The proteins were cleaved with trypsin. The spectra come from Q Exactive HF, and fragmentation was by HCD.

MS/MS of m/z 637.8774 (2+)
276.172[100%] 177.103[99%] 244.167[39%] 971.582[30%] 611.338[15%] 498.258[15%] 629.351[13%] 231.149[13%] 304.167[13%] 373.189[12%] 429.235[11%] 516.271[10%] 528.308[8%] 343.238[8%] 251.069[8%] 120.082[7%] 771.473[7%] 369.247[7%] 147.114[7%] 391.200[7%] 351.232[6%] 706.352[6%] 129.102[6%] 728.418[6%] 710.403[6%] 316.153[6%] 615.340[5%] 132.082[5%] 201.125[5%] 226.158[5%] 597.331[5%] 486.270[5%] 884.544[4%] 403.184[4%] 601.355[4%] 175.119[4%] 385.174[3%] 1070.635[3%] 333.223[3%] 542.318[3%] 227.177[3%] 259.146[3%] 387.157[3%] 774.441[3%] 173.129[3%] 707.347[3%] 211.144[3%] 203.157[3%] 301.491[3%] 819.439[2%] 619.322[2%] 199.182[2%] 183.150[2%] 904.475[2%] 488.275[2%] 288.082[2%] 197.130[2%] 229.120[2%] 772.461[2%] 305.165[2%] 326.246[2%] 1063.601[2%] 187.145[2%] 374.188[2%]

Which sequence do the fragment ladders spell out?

The precursor at m/z 637.8774, charge 2+, has a neutral mass of 1273.740 Da.

In the y series, reading runs from the C-terminus and begins at water plus a proton (19.018):
y1 147.114: +128.096 = K
y2 244.167: +97.053 = P
y3 343.238: +99.071 = V
y? 771.473: +428.235 = residues not identified by this step
y? 884.544: +113.071 = L/I
y? 971.582: +87.038 = S
y? 1070.635: +99.053 = V
Last y -> MH+ (whole peptide): 204.11 = F with the terminal +57.02

b ladder as read from the N-terminus, with a proton (1.007) as the base:
b2 304.167: +303.160 = tentatively F + R, order unknown
b3 391.200: +87.033 = S
b? 706.352: +315.152 = residues not identified by this step
b? 819.439: +113.087 = L/I

Given the precursor mass, the b ion at 706.352 and the y ion at 771.473 break bonds that are 202.07 apart: tentatively A + M, or D + S, order unknown
Given the precursor mass, the b ion at 819.439 and the y ion at 343.238 break bonds that are 113.08 apart: L/I

Together the steps give (cam)-FVSL[202.07]LLVPK, with each open stretch written as its mass. Each L may be isoleucine.

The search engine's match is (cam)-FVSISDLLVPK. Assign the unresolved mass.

The gap of 202.07 is SD, calculated 202.059.
The peptide's calculated mass is 1273.728 Da.

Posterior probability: 0.90
Annotation: 147.114 = y1, 244.167 = y2, 343.238 = y3, 771.473 = y7, 884.544 = y8, 971.582 = y9, 1070.635 = y10, 304.167 = b2, 391.200 = b3, 706.352 = b6, 819.439 = b7, 129.102 = y1-H2O, 226.158 = y2-H2O, 373.189 = b3-H2O, 486.270 = b4-H2O, 177.103 = a1, 276.172 = a2, 629.351 = precursor-NH3 2+, 173.129 = internal SI-CO, 197.130 = internal VP, 199.182 = internal LL-CO, 201.125 = internal SI, 227.177 = internal LL, 229.120 = internal DL, 316.153 = internal ISD, 326.246 = internal LLV, 403.184 = internal SISD, 429.235 = internal ISDL, 120.082 = Imm-F